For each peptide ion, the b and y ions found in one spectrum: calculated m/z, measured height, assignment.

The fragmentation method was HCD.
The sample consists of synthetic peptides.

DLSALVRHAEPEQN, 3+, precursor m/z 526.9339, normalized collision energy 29
133.061 100 "y1"
229.118 31 "b2"
261.119 6 "y2"
316.150 5 "b3"
387.187 5 "b4"
482.272 7 "b9++"
487.215 7 "y4"
546.793 48 "b10++"
595.320 13 "b11++"
659.841 69 "b12++"
675.842 13 "y12++"
723.870 27 "b13++"
755.441 8 "b7"
892.500 4 "b8"
963.537 5 "b9"
1092.580 37 "b10"
1318.675 9 "b12"

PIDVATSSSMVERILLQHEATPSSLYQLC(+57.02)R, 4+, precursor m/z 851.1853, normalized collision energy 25
175.119 3 "y1"
211.144 15 "b2"
326.171 14 "b3"
425.239 7 "b4"
448.234 2 "y3"
496.277 3 "b5"
562.282 4 "y9++"
576.292 3 "y4"
597.324 2 "b6"
687.340 1 "b13++"
703.033 5 "b19+++"
726.712 5 "b20+++"
739.356 4 "y5"
760.395 10 "b21+++"
771.388 1 "b8"
852.440 100 "y6"
888.462 2 "b25+++"
939.472 2 "y7"
958.488 2 "y16++"
969.488 6 "y25+++"
985.502 3 "b27+++"
989.525 3 "b18++"
1026.190 3 "y27+++"
1026.504 13 "y8"
1064.532 22 "y28+++"
1089.565 3 "b20++"
1123.556 18 "y9"
1140.089 3 "b21++"
1224.604 5 "y10"
1295.641 6 "y11"
1424.684 3 "y12"

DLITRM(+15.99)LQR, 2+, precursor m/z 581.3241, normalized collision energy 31
175.119 63 "y1"
229.118 35 "b2"
303.178 4 "y2"
342.202 10 "b3"
416.262 4 "y3"
443.250 3 "b4"
467.269 4 "y7++"
494.268 8 "b8++"
523.811 100 "y8++"
563.297 5 "y4"
599.351 11 "b5"
859.471 7 "b7"
987.529 22 "b8"

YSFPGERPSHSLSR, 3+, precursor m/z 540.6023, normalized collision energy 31
175.119 2 "y1"
251.103 9 "b2"
262.151 1 "y2"
300.167 1 "y5++"
375.235 1 "y3"
392.209 1 "y7++"
398.171 1 "b3"
462.267 1 "y4"
470.260 2 "y8++"
534.781 1 "y9++"
563.292 11 "y10++"
599.326 1 "y5"
611.818 100 "y11++"
685.352 23 "y12++"
686.358 7 "y6"
728.868 23 "y13++"
783.411 2 "y7"

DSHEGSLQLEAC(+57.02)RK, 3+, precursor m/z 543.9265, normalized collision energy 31
147.113 30 "y1"
203.066 8 "b2"
267.644 15 "y4++"
332.166 15 "y5++"
340.125 23 "b3"
363.656 9 "b7++"
388.708 22 "y6++"
427.686 16 "b8++"
452.737 15 "y7++"
463.245 23 "y3"
469.168 20 "b4"
484.228 11 "b9++"
534.282 79 "y4"
581.306 44 "y10++"
613.221 37 "b6"
645.827 52 "y11++"
663.324 100 "y5"
714.357 20 "y12++"
726.305 33 "b7"
742.333 7 "b13++"
776.408 72 "y6"
854.364 49 "b8"
904.467 7 "y7"

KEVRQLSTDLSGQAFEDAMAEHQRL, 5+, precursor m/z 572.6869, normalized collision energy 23
132.102 7 "y1"
288.203 2 "y2"
377.204 3 "y6++"
390.887 1 "b10+++"
416.262 4 "y3"
419.898 5 "b11+++"
438.905 3 "b12+++"
442.724 3 "y7++"
449.543 23 "y11+++"
473.222 5 "y12+++"
478.243 10 "y8++"
481.591 3 "b13+++"
505.270 11 "b14+++"
515.909 3 "y13+++"
529.285 38 "b9++"
535.756 29 "y9++"
553.320 5 "y4"
554.293 3 "b15+++"
563.927 2 "y15+++"
585.828 53 "b10++"
600.277 68 "y10++"
629.344 49 "b11++"
657.854 27 "b12++"
659.329 2 "b18+++"
673.812 100 "y11++"
709.330 80 "y12++"
721.884 55 "b13++"
753.400 7 "y6"
757.402 36 "b14++"
773.359 7 "y13++"
801.870 10 "y14++"
830.936 3 "b15++"
845.386 2 "y15++"
955.478 2 "y8"
1070.505 2 "y9"

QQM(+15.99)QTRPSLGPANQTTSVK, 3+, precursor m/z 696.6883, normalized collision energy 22
147.113 12 "y1"
257.124 24 "b2"
395.187 14 "b6++"
434.261 15 "y4"
473.254 100 "y9++"
501.764 49 "y10++"
543.772 12 "b9++"
572.282 14 "b10++"
650.349 59 "y13++"
663.367 21 "y6"
728.399 39 "y14++"
777.410 32 "y7"
778.923 52 "y15++"
842.952 68 "y16++"
848.447 18 "y8"
916.470 56 "y17++"
945.500 53 "y9"
980.499 15 "y18++"
1002.521 56 "y10"

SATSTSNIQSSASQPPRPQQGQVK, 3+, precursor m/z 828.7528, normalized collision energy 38
147.113 22 "y1"
159.076 50 "b2"
246.181 21 "y2"
260.124 21 "b3"
347.156 4 "b4"
431.261 9 "y4"
559.320 7 "y5"
567.823 37 "y10++"
675.368 9 "y12++"
710.886 7 "y13++"
754.402 10 "y14++"
762.363 5 "b8"
784.431 15 "y7"
797.918 22 "y15++"
861.948 10 "y16++"
918.490 4 "y17++"
1019.027 4 "y19++"
1037.585 17 "y9"
1134.638 100 "y10"
1349.728 18 "y12"
1420.766 13 "y13"
1507.798 6 "y14"
1594.830 16 "y15"

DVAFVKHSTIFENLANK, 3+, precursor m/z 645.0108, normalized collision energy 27
147.113 9 "y1"
215.103 50 "b2"
261.156 13 "y2"
286.140 21 "b3"
332.193 8 "y3"
399.219 3 "b7++"
418.219 6 "y7++"
433.208 8 "b4"
442.735 8 "b8++"
445.277 4 "y4"
474.761 3 "y8++"
493.259 12 "b9++"
532.277 5 "b5"
549.801 10 "b10++"
559.320 12 "y5"
568.801 1 "y10++"
623.335 6 "b11++"
637.330 10 "y11++"
660.372 4 "b6"
687.856 4 "b12++"
688.362 21 "y6"
701.378 15 "y12++"
744.878 7 "b13++"
750.912 18 "y13++"
797.430 2 "b7"
801.420 5 "b14++"
824.446 38 "y14++"
835.431 44 "y7"
836.938 4 "b15++"
859.965 100 "y15++"
893.960 2 "b16++"
948.515 13 "y8"
985.510 3 "b9"
1049.563 4 "y9"
1098.594 2 "b10"
1136.595 5 "y10"
1273.654 6 "y11"

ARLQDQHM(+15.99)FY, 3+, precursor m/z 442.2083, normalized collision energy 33
182.081 97 "y1"
228.146 25 "b2"
341.230 13 "b3"
425.220 100 "b7++"
469.288 20 "b4"
498.738 50 "b8++"
584.315 56 "b5"
712.374 77 "b6"
849.433 18 "b7"

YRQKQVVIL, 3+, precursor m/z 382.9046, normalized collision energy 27
132.102 100 "y1"
245.186 11 "y2"
402.230 82 "b6++"
451.764 38 "b7++"
508.306 13 "b8++"
576.325 19 "b4"
704.384 37 "b5"
803.452 18 "b6"
902.521 12 "b7"

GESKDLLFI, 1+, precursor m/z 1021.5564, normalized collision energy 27
187.071 2 "b2"
402.198 6 "b4"
517.225 36 "b5"
630.309 66 "b6"
743.393 100 "b7"
748.460 4 "y6"
835.492 9 "y7"
890.462 59 "b8"

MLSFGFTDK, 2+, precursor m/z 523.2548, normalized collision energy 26
147.113 1 "y1"
245.132 26 "b2"
262.140 2 "y2"
332.164 4 "b3"
363.187 3 "y3"
401.193 1 "y7++"
457.735 1 "y8++"
510.256 1 "y4"
567.277 12 "y5"
714.346 13 "y6"
784.370 1 "b7"
801.378 100 "y7"
914.462 21 "y8"